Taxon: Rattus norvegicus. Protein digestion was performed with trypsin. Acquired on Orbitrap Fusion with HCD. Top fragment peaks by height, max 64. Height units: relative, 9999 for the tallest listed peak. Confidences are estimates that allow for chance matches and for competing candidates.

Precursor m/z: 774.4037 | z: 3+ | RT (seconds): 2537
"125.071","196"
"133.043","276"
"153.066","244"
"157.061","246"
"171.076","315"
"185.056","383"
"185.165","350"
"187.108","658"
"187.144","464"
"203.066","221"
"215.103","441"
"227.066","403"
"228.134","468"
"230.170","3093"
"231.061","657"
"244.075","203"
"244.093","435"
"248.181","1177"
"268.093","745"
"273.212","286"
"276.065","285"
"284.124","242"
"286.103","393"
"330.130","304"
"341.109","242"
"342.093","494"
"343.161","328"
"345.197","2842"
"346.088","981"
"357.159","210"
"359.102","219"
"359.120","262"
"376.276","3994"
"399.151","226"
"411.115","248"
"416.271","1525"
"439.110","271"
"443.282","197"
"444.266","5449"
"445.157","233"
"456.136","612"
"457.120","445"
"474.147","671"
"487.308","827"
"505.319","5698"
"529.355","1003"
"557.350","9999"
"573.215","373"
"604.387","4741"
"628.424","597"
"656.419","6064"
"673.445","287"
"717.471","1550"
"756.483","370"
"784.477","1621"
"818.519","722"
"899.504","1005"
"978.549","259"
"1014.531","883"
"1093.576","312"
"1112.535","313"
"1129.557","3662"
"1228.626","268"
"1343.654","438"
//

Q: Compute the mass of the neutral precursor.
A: With 1.00728 as the proton mass, (m/z − 1.00728) × 3 = 2320.189 Da.

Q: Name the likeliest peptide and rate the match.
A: [TMT6plex]-DVIVQDDDVDC[Carbamidomethyl]TLVEK[TMT6plex]
Certainty: high
Alternatives: none

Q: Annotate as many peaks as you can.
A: 133.043 [immonium C(cam)]; 187.108 [int. DV-CO]; 203.066 [int. DD-CO]; 215.103 [int. DV]; 228.134 [int. VQ]; 230.170 [cleaved tag]; 231.061 [int. DD]; 244.093 [int. QD]; 276.065 [int. DC[Carbamidomethyl]]; 330.130 [int. DDV]; 343.161 [int. VQD]; 345.197 [b1]; 346.088 [int. DDD]; 359.120 [int. QDD]; 376.276 [y1]; 416.271 [a2]; 444.266 [b2]; 445.157 [int. DDDV]; 474.147 [int. QDDD]; 487.308 [y2-H2O]; 505.319 [y2]; 529.355 [a3]; 557.350 [b3]; 604.387 [y3]; 628.424 [a4]; 656.419 [b4]; 717.471 [y4]; 756.483 [a5]; 784.477 [b5]; 818.519 [y5]; 899.504 [b6]; 978.549 [y6]; 1014.531 [b7]; 1093.576 [y7]; 1112.535 [b8-NH3]; 1129.557 [b8]; 1228.626 [b9]; 1343.654 [b10]

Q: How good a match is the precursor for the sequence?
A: Expected m/z 774.4031; deviation +0.8 ppm.